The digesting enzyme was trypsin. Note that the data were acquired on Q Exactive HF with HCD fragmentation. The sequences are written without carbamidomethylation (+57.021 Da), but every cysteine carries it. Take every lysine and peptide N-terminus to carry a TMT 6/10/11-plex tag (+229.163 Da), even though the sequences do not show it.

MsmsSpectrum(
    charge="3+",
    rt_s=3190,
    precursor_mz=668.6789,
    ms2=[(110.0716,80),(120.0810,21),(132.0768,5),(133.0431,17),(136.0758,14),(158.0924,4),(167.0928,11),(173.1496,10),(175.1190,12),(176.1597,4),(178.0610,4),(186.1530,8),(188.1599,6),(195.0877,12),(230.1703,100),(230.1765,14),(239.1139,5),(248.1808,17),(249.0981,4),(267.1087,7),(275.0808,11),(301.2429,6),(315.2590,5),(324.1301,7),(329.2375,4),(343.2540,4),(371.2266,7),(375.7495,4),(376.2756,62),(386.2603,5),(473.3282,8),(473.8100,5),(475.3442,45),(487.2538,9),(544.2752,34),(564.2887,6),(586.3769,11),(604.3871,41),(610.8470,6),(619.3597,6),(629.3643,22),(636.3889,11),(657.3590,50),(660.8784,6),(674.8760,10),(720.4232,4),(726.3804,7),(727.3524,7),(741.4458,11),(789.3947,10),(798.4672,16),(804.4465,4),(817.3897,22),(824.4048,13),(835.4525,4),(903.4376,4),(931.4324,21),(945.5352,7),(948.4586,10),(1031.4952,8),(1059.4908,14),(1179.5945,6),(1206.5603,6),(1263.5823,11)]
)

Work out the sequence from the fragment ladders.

The precursor m/z of 668.6789 at charge 3+ translates to a neutral mass of 2003.015 Da.

We read the y series from the C-terminus, starting from water plus a proton (19.018):
y1 376.2756: +357.2578 = K(+229.16)
y2 475.3442: +99.0686 = V
y3 604.3871: +129.0429 = E
y4 741.4458: +137.0587 = H
y5 798.4672: +57.0214 = G
y6 945.5352: +147.0680 = F
The last y ion falls 1058.49 short of MH+, which corresponds to a gap (residues unknown)

b series, N-terminal end first, starting from the mass of a proton (1.007):
b2 487.2538: +486.2465 = a mass that would fit C(+57.02) + P, or E + Q, after taking off the terminal +229.16
b3 544.2752: +57.0214 = G
b4 657.3590: +113.0838 = L/I
b5 817.3897: +160.0307 = C(+57.02)
b6 931.4324: +114.0427 = N
b7 1059.4908: +128.0584 = Q
b8 1206.5603: +147.0695 = F
b9 1263.5823: +57.0220 = G

What the steps support is [486.2465]GLCNQFGHEVK; they leave the rest open. Any L could be I.

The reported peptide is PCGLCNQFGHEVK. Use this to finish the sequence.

Gap 486.2465 -> [TMT6plex]-PC[Carbamidomethyl] (486.246)
Whole peptide: calculated 2003.012 Da, measured 2003.015.

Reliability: secure, 99%
Matched peaks: 230.1703 intact tag | 110.0716 imm. H | 376.2756 y(1) | 657.3590 b(4) | 475.3442 y(2) | 604.3871 y(3) | 544.2752 b(3) | 629.3643 a(4) | 817.3897 b(5) | 931.4324 b(6) | 120.0810 imm. F | 133.0431 imm. C(cam) | 798.4672 y(5) | 1059.4908 b(7) | 195.0877 internal GH | 167.0928 internal GH-28 | 741.4458 y(4) | 1263.5823 b(9) | 586.3769 y(3)-18 | 275.0808 internal CN | 789.3947 a(5) | 487.2538 b(2) | 1031.4952 a(7) | 371.2266 y(4)(2+) | 267.1087 internal HE | 324.1301 internal GHE | 945.5352 y(6) | 1206.5603 b(8) | 239.1139 internal HE-28 | 903.4376 a(6) | 249.0981 internal HE-18